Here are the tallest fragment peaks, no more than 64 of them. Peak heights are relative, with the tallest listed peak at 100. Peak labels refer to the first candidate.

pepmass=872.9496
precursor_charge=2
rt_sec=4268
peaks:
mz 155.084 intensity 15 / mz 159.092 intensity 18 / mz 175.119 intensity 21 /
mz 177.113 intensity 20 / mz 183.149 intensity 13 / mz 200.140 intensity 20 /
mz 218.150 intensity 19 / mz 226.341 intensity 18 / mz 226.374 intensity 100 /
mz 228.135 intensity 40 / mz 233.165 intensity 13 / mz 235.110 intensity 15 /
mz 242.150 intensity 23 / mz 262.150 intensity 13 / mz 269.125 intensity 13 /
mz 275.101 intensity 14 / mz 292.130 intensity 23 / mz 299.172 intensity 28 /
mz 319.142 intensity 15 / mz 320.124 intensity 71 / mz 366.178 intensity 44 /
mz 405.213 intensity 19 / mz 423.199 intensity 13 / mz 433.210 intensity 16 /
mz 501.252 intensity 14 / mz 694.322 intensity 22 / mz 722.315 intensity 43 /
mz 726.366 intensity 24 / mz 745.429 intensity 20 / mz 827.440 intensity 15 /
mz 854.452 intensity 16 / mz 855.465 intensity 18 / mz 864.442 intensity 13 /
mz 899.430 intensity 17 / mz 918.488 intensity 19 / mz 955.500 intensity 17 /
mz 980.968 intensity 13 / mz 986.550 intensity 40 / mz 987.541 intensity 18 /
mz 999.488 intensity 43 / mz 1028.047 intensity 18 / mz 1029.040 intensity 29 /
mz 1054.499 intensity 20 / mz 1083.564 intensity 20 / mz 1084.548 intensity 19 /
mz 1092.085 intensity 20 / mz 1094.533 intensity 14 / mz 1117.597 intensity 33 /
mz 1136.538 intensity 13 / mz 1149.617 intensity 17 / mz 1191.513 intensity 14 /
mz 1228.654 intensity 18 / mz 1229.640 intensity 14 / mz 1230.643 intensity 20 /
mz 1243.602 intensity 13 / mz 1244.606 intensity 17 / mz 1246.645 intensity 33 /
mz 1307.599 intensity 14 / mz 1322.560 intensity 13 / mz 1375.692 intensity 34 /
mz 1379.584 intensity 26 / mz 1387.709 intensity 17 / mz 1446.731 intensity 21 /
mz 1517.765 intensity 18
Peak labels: y1 = 175.119; a2 = 200.140; b2 = 228.135; y2 = 262.150; b3 = 299.172; int. MLQQ = 501.252; y6 = 745.429; y7-H2O = 855.465; parent-NH3^2 = 864.442; y9 = 1117.597; y10 = 1246.645; y11 = 1375.692; y12 = 1446.731; y13 = 1517.765
Rank 1: LNAAEEMLQQELLSR
Confidence: 0.99
Modifications: none | Theoretical neutral mass: 1743.8825 Da | Share of listed intensity explained: 23% | Bonds covered: 8 of 14 | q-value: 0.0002 | Organism: Homo sapiens | Neutral mass: 1743.885 Da | Stretches of unproven order: L1-N2, M7-Q9, Q10-L13

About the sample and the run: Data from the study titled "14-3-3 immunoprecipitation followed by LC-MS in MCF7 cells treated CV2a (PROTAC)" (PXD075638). This one is from Homo sapiens. The sample: strain: MCF7; material: cells; extract: pan-14-3-3 immunoprecipitation. Peptides were produced with trypsin as the protease. Fragment spectra were generated by HCD and measured on Orbitrap Exploris 480.